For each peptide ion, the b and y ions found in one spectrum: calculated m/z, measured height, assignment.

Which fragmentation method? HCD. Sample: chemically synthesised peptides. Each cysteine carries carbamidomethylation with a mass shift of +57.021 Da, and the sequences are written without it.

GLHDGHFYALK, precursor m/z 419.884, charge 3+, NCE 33
147.113 100 y1+
171.113 12 b2+
260.197 50 y2+
308.172 18 b3+
309.143 39 b6++
321.186 5 y5++
331.234 44 y3+
382.677 81 b7++
389.716 10 y6++
418.227 7 y7++
423.199 11 b4+
464.209 49 b8++
475.740 17 y8++
480.220 11 b5+
494.297 52 y4+
499.728 28 b9++
544.270 38 y9++
617.279 51 b6+
641.366 28 y5+
764.347 20 b7+
778.425 2 y6+
835.446 7 y7+
927.411 4 b8+
950.473 10 y8+
998.448 6 b9+

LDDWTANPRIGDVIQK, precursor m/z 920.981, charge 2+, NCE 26
147.113 19 y1+
275.171 42 y2+
487.324 46 y4+
749.412 75 y13++
806.926 100 y14++
816.352 16 b7+
1025.610 74 y9+
1139.653 28 y10+
1354.639 50 b12+
1453.707 16 b13+
1566.791 19 b14+

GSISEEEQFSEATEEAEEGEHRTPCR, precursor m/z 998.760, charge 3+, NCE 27
345.177 10 b4+
345.179 10 y5++
735.823 8 y12++
800.344 9 y13++
850.868 23 y14++
886.387 19 y15++
950.908 35 y16++
994.424 100 y17++
1067.958 99 y18++
1131.988 80 y19++
1196.509 67 y20++
1261.030 80 y21++
1325.552 54 y22++
1369.068 78 y23++
1425.610 9 y24++

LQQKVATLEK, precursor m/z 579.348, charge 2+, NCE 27
147.113 28 y1+
242.150 78 b2+
276.155 16 y2+
370.208 19 b3+
385.232 1 b7++
389.239 7 y3+
441.774 1 b8++
458.777 18 y8++
490.287 12 y4+
498.303 6 b4+
506.295 4 b9++
522.806 28 y9++
561.324 28 y5+
597.372 14 b5+
660.393 38 y6+
668.409 8 b6+
769.457 8 b7+
788.488 37 y7+
882.541 11 b8+
916.546 100 y8+
1011.583 16 b9+
1044.605 3 y9+

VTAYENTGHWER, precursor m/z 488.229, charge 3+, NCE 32
175.119 42 y1+
201.123 53 b2+
304.162 21 y2+
314.154 5 y4++
342.664 5 y5++
393.188 8 y6++
450.210 32 y7++
490.241 43 y3+
514.731 47 y8++
596.263 100 y9++
627.300 33 y4+
631.781 85 y10++
682.305 47 y11++
684.321 59 y5+
785.369 33 y6+
899.412 54 y7+
1028.454 39 y8+
1191.518 12 y9+

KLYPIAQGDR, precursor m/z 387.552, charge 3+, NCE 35
175.119 100 y1+
242.186 4 b2+
347.167 33 y3+
405.250 36 b3+
475.226 30 y4+
502.302 26 b4+
546.263 48 y5+
615.386 14 b5+

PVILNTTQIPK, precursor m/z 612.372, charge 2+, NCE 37
147.113 10 y1+
197.128 100 b2+
244.166 58 y2+
310.213 32 b3+
344.205 1 y6++
357.250 8 y3+
423.297 5 b4+
485.308 3 y4+
537.340 3 b5+
586.356 3 y5+
638.387 2 b6+
687.404 4 y6+
739.435 2 b7+
801.446 8 y7+
867.493 1 b8+
914.531 8 y8+
1027.615 6 y9+
1126.683 1 y10+

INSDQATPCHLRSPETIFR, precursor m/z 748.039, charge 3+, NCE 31
175.119 30 y1+
228.134 38 b2+
315.166 9 b3+
430.193 6 b4+
628.349 6 y10++
708.364 17 y11++
730.337 22 b7+
756.891 100 y12++
762.414 7 y6+
807.414 71 y13++
842.933 82 y14++
906.962 56 y15++
964.476 39 y16++
1007.992 96 y17++
1065.013 30 y18++

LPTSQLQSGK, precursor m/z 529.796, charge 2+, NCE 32
147.113 15 y1+
204.134 4 y2+
211.144 12 b2+
291.166 9 y3+
419.225 7 y4+
473.254 100 y9++
527.282 6 b5+
532.309 9 y5+
660.367 6 y6+
747.400 28 y7+
848.447 36 y8+
945.500 19 y9+

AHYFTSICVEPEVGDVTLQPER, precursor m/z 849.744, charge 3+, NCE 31
175.119 24 y1+
209.103 32 b2+
372.167 38 b3+
401.214 100 y3+
519.235 19 b4+
620.283 24 b5+
642.357 13 y5+
670.346 38 y12++
707.315 28 b6+
743.405 16 y6+
820.399 38 b7+
957.500 22 y8+
980.429 36 b8+
1014.521 92 y9+
1113.590 45 y10+
1208.541 52 b10+
1242.632 14 y11+
1339.685 79 y12+

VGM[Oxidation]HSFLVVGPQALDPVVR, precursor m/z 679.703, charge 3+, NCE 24
175.119 12 y1+
444.226 17 b8++
470.309 57 y4+
493.760 9 b9++
497.788 100 y9++
522.271 15 b10++
526.298 56 y10++
575.833 24 y11++
585.336 43 y5+
634.826 14 b12++
670.345 42 b13++
698.420 57 y6+
769.457 54 y7+
788.376 27 b7+
887.444 51 b8+
897.515 15 y8+
986.513 61 b9+
994.568 21 y9+
1043.534 37 b10+
1051.589 19 y10+